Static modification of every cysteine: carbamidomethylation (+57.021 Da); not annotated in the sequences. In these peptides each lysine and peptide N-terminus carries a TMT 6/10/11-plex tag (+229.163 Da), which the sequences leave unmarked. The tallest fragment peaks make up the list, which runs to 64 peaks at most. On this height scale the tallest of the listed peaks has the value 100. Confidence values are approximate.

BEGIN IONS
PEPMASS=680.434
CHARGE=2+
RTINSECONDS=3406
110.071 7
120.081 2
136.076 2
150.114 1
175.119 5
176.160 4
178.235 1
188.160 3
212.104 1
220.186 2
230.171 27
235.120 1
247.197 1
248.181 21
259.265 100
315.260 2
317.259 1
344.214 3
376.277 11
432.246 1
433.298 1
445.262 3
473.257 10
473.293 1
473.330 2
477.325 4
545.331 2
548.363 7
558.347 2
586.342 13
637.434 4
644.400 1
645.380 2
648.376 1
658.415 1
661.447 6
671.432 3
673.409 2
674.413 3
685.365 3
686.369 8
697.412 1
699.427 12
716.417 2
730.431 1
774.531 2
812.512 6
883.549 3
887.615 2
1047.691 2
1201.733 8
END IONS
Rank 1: NELIIATK
Confidence: firm
Lower-ranked matches: none
Modifications: only the fixed ones; Chemical formula: C56[13C]8H112N12[15N]2O17; Cleavages seen: 7 of 7; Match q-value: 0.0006
Labelled peaks:
376.277: y1
477.325: y2
548.363: y3
661.447: y4
774.531: y5
887.615: y6
344.214: b1
473.257: b2
586.342: b3
699.427: b4
812.512: b5
883.549: b6
445.262: a2
558.347: a3
671.432: precursor-H2O^2+
230.171: tag ion

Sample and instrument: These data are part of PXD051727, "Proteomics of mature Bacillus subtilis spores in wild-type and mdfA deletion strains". Sample: Bacillus subtilis PY79. Recorded for this sample: strain: PY79; material: mature spores; extract: high pH reversed-phase peptide fraction; fraction: 6. Digestion of the proteins employed trypsin. Instrument for these spectra: Orbitrap Fusion.